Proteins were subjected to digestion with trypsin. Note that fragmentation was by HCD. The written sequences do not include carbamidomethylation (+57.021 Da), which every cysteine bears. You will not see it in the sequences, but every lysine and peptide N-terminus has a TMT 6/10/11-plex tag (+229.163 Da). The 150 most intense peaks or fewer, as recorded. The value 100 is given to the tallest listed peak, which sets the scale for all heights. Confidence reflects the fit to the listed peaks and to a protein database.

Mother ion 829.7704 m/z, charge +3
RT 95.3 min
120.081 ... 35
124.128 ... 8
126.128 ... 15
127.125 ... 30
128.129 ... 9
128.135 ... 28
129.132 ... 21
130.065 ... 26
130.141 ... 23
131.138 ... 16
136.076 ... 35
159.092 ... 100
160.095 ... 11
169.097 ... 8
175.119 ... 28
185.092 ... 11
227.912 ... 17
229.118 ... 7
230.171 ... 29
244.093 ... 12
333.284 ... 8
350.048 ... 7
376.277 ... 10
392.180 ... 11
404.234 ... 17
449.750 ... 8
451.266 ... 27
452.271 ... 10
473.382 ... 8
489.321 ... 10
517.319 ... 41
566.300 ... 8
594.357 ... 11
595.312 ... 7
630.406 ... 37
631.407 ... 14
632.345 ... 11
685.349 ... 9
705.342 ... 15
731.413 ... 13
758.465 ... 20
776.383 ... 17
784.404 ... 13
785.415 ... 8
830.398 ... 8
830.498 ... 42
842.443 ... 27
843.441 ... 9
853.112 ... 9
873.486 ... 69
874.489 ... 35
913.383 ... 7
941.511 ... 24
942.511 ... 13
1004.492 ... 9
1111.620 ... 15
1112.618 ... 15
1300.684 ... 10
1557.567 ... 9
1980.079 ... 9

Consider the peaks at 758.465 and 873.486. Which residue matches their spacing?
The gap amounts to 115.021; the matching residue is aspartate (D) at residue mass 115.027.

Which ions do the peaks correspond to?
175.119  y1 +R
451.266  y3 +YI
566.300  y4 +D
842.443  y6 +YL
941.511  y7 +V
1111.620  y9 +GL
404.234  b2 +SS
517.319  b3 +L
630.406  b4 +I
758.465  b5 +Q
873.486  b6 +D
489.321  a3
229.118  int. LD
244.093  int. QD
392.180  int. YLD
136.076  imm Y
159.092  imm W
230.171  tag ion
126.128  tag reporter
127.125  tag reporter
128.129  tag reporter
128.135  tag reporter
129.132  tag reporter
130.141  tag reporter
131.138  tag reporter
160.095  imm W M+1
452.271  y3 M+1
631.407  b4 M+1
843.441  y6 M+1
874.489  b6 M+1
942.511  y7 M+1
1112.618  y9 M+1

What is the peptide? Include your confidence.
SSLIQDWETSGLVYLDYIR - high

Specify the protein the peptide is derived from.
Nuclear pore complex protein Nup98-Nup96 (NUP98, P52948), residues 1680 to 1698.